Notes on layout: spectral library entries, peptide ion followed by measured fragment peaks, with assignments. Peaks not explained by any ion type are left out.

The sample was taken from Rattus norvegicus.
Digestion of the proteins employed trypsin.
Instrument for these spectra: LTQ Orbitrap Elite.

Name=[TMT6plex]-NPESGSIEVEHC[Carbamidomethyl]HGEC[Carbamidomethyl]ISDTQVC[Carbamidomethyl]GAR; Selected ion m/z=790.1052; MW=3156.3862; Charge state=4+
m/e	Relative intensity (%)	assignment
101.071	39	immonium Q
102.055	17	immonium E
110.071	53	immonium H
133.043	32	immonium C(cam)
175.119	28	y1
230.170	71	intact tag
298.096	16	internal-HC[Carbamidomethyl]
303.178	24	y3
344.213	87	b1
446.182	23	y4-NH3
463.208	75	y4
562.276	70	y5
570.309	46	b3
631.286	22	b15 3+
631.621	33	b15 3+ 13C
657.342	20	b4
714.362	38	b5
783.383	41	b6-H2O
801.394	100	b6
906.409	45	y8
946.426	35	b15 2+
993.442	95	y9
1043.518	28	b8
1106.527	18	y10
//
Est. probability: 0.99

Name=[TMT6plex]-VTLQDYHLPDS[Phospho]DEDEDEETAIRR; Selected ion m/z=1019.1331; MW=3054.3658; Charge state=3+
m/e	Relative intensity (%)	assignment
101.071	6	immonium Q
110.071	100	immonium H
112.087	7	immonium R-NH3
136.076	25	immonium Y
175.119	42	y1
230.170	30	intact tag
301.130	9	internal-YH
301.244	10	a1
329.239	16	b1
414.215	8	internal-YHL
430.287	12	b2
437.741	17	y7 2+
543.371	11	b3
543.793	47	b7 2+
559.776	10	y9 2+
600.335	7	b8 2+
616.389	6	y5
671.431	9	b4
672.806	6	y11-H2O 2+
681.811	15	y11 2+
773.836	19	y13-H3PO4 2+
786.457	87	b5
857.448	5	y7-NH3
874.474	12	y7
879.875	27	y15-H3PO4 2+
921.531	8	a6
936.418	8	y16-H3PO4 2+
949.521	73	b6
986.471	29	precursor-H3PO4 3+
1058.586	10	a7
1086.481	10	y18-H3PO4 2+
1086.583	30	b7
1100.543	5	y9-H2O
1118.544	6	y9
1199.663	16	b8
1758.749	14	y15-H3PO4
//
Est. probability: 0.99

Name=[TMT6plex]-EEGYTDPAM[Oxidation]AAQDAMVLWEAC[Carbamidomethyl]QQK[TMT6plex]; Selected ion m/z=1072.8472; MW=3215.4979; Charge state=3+
m/e	Relative intensity (%)	assignment
101.071	6	immonium Q
133.043	5	immonium C(cam)
136.076	15	immonium Y
141.102	5	internal-PA-CO
159.092	18	immonium W
169.098	7	internal-PA
200.103	5	internal-AQ
219.080	7	internal-AM[Oxidation]
230.170	33	intact tag
244.093	12	internal-QD
300.171	5	internal-LW
315.130	20	internal-AQD
316.133	30	internal-PAM[Oxidation]
359.214	6	b1
376.276	47	y1
386.167	12	internal-AAQD
458.208	5	internal-PAM[Oxidation]AA
487.310	5	y2-NH3
488.256	5	b2
504.335	23	y2
632.397	14	y3
708.339	13	b4
792.426	27	y4
809.390	13	b5
863.461	29	y5
924.416	100	b6
992.504	28	y6
1092.506	29	b8
1178.585	34	y7
1239.541	16	b9
1291.667	23	y8
1381.614	10	b11
//
Est. probability: 0.99